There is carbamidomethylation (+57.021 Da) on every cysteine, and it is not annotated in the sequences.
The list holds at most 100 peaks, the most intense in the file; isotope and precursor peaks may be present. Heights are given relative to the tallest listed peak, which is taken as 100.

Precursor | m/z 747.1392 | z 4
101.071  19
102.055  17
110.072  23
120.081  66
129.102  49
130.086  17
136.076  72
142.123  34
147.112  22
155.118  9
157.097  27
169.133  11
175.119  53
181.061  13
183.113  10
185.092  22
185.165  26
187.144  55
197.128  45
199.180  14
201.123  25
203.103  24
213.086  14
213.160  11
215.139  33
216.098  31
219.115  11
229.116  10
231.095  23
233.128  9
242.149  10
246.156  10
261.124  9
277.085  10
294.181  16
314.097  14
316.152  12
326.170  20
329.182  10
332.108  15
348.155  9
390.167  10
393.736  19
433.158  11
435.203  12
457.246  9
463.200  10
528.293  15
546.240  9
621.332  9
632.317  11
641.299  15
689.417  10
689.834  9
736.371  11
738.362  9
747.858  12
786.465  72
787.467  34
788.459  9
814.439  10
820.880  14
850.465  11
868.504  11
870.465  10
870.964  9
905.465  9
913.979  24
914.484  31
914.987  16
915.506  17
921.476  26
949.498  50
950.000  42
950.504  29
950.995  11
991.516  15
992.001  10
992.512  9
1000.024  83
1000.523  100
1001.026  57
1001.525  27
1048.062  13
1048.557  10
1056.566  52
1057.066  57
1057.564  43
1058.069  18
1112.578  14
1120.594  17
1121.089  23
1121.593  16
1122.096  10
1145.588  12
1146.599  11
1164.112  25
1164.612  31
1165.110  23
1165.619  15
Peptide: ITESDLSQLTASIRAPSGNEEPCLLKR 0.99
Chemical formula: C125H213N37O45S
Monoisotopic mass: 2984.5237 Da
Precursor error: +1.3 ppm
Share of listed intensity explained: 58%
Bonds covered: 14 of 26
Peak labels:
| m/z | ion |
|---|---|
| 101.07 | immonium Q |
| 102.06 | immonium E |
| 175.12 | y1+ |
| 187.14 | a2+ |
| 197.13 | b2-H2O+ |
| 215.14 | b2+ |
| 314.10 | internal-ESD-H2O |
| 316.15 | internal-SDL |
| 326.17 | b3-H2O+ |
| 329.18 | internal-LSQ |
| 332.11 | internal-ESD |
| 393.74 | y6++ |
| 433.16 | internal-TESD |
| 546.24 | b5+ |
| 689.42 | y5+ |
| 786.47 | y6+ |
| 787.47 | y6+ isotope |
| 870.47 | y15++ |
| 870.96 | y15++ isotope |
| 905.47 | b18-H2O++ |
| 913.98 | y16++ |
| 914.48 | b18++ |
| 914.99 | b18++ isotope |
| 915.51 | y7+ |
| 949.50 | y17++ |
| 950.00 | y17++ isotope |
| 950.50 | y17++ 2nd isotope |
| 991.52 | y18-NH3++ |
| 1000.02 | y18++ |
| 1000.52 | y18++ isotope |
| 1001.03 | y18++ 2nd isotope |
| 1001.53 | y18++ 3rd isotope |
| 1056.57 | y19++ |
| 1057.07 | y19++ isotope |
| 1057.56 | y19++ 2nd isotope |
| 1058.07 | y19++ 3rd isotope |
| 1120.59 | y20++ |
| 1121.09 | y20++ isotope |
| 1121.59 | y20++ 2nd isotope |
| 1122.10 | y20++ 3rd isotope |
| 1164.11 | y21++ |
| 1164.61 | y21++ isotope |
| 1165.11 | y21++ 2nd isotope |
| 1165.62 | y21++ 3rd isotope |

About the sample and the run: The analysed material came from Homo sapiens. The sample: material: primary fibroblasts; treatment: untreated control; extract: cytoplasmic fraction; method: LC-MS/MS data-dependent, Q Exactive, label-free. Digestion was done with trypsin. Acquired with HCD fragmentation.